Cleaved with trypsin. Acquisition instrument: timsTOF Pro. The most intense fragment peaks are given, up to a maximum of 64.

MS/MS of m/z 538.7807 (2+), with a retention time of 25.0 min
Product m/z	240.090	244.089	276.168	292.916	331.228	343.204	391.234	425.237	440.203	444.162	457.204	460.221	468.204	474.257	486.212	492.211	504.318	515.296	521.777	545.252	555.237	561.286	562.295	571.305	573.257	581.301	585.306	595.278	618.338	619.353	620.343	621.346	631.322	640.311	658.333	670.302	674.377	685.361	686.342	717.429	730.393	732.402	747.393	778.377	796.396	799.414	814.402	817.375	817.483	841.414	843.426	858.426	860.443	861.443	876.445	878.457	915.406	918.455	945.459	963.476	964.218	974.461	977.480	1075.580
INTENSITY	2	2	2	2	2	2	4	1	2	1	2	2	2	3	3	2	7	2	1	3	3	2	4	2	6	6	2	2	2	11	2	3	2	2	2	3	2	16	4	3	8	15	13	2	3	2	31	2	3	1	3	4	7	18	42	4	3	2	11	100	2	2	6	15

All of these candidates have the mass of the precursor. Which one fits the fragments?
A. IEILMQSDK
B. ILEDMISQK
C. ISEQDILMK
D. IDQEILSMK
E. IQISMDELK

C, i.e. ISEQDILMK. Match counts for b and y ions: 1 for A, 1 for B, 9 for C, 3 for D and 2 for E.

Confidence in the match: 99%
Ions assigned: 963.476 -> y8 | 876.445 -> y7 | 747.393 -> y6 | 945.459 -> y8-H2O | 619.353 -> y5 | 504.318 -> y4 | 573.257 -> b5 | 686.342 -> b6 | 391.234 -> y3 | 858.426 -> y7-H2O | 545.252 -> a5 | 555.237 -> b5-H2O | 440.203 -> b4-H2O | 799.414 -> b7 | 658.333 -> a6 | 244.089 -> int QD